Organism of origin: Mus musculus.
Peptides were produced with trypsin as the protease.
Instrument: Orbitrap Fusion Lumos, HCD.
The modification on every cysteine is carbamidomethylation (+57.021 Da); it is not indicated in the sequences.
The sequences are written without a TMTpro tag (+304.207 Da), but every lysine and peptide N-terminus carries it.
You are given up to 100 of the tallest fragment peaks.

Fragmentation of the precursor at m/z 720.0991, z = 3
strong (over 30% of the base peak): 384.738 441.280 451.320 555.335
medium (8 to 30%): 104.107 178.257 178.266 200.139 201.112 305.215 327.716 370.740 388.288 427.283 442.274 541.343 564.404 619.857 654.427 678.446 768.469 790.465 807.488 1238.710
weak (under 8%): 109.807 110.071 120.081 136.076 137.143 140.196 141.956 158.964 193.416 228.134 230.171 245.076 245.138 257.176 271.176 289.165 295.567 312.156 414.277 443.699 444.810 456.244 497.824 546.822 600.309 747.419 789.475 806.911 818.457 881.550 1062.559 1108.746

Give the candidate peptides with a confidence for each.
HVLNLLDEIENIK (0.99)

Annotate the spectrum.
| m/z | ion |
|---|---|
| 110.07 | imm H |
| 200.14 | int. LN-CO |
| 228.13 | int. LN |
| 245.08 | int. DE |
| 271.18 | b2++ |
| 305.22 | whole tag |
| 327.72 | b3++ |
| 384.74 | b4++ |
| 414.28 | a1 |
| 441.28 | b5++ |
| 442.27 | b1 |
| 451.32 | y1 |
| 456.24 | int. NLLD |
| 497.82 | b6++ |
| 541.34 | b2 |
| 546.82 | b7-NH3++ |
| 555.34 | b7++ |
| 564.40 | y2 |
| 619.86 | b8++ |
| 654.43 | b3 |
| 678.45 | y3 |
| 768.47 | b4 |
| 789.48 | y4-H2O |
| 790.47 | y4-NH3 |
| 807.49 | y4 |
| 881.55 | b5 |
| 1238.71 | b8 |

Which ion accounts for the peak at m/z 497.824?
Assignment for m/z 497.824: b6++, i.e. the first 6 residues (HVLNLL), charge 2+.

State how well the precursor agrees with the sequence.
That is an error of +4.6 ppm, since the calculated m/z is 720.0958.

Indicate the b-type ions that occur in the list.
b1, b2, b3, b4, b5, b6, b7 and b8.